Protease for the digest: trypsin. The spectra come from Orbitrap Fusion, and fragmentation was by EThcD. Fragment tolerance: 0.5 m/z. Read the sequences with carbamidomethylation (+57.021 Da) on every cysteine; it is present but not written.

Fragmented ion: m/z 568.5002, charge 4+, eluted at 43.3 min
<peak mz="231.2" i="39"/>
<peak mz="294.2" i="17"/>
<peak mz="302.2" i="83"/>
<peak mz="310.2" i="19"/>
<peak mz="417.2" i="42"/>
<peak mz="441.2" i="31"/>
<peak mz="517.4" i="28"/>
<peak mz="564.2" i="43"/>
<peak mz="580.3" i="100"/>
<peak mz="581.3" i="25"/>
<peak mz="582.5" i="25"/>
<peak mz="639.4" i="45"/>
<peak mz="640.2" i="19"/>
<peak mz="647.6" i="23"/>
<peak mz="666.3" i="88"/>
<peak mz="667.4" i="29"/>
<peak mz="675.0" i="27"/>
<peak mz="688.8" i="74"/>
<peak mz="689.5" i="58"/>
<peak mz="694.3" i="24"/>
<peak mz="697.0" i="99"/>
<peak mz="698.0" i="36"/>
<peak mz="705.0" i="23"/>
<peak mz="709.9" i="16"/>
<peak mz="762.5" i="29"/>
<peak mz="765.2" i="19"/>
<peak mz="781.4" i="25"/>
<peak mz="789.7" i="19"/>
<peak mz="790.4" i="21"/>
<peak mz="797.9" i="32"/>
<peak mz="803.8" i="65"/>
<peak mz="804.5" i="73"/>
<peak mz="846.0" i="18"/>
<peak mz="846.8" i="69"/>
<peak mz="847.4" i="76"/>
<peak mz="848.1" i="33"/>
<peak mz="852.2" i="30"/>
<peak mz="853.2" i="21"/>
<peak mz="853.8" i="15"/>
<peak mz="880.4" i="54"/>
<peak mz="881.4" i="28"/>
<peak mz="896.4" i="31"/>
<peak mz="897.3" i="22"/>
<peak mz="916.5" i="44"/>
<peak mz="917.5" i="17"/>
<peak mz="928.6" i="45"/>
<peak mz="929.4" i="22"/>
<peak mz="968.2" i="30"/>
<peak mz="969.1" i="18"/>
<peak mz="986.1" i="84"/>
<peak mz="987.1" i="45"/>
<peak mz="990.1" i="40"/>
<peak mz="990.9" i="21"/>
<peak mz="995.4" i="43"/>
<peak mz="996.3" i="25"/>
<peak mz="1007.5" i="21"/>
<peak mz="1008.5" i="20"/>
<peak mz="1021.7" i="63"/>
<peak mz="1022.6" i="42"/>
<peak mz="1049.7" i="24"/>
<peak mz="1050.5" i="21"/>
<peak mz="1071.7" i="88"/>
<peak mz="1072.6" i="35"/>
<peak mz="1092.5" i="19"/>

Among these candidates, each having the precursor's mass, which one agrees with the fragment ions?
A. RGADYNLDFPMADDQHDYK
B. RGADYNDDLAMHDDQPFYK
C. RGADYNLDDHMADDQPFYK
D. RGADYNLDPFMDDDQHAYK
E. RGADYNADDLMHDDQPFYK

E fits best. Count of matched b, y, c and z ions: 17 for A, 26 for B, 24 for C, 18 for D and 33 for E.

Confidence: 0.99
Fragment annotation: c2 231.2; z2 294.2; c3 302.2; y2 310.2; c4 417.2; z3 441.2; c5 580.3; z10²⁺ 639.4; y10²⁺ 647.6; z5 666.3; c12²⁺ 688.8; c6 694.3; z11²⁺ 697.0; y11²⁺ 705.0; y12²⁺ 762.5; c7 765.2; z6 781.4; z13²⁺ 789.7; y13²⁺ 797.9; c14²⁺ 803.8; z14²⁺ 846.8; c8 880.4; z7 896.4; c16²⁺ 916.5; z15²⁺ 928.6; z16²⁺ 986.1; c17²⁺ 990.1; c9 995.4; z17²⁺ 1021.7; c18²⁺ 1071.7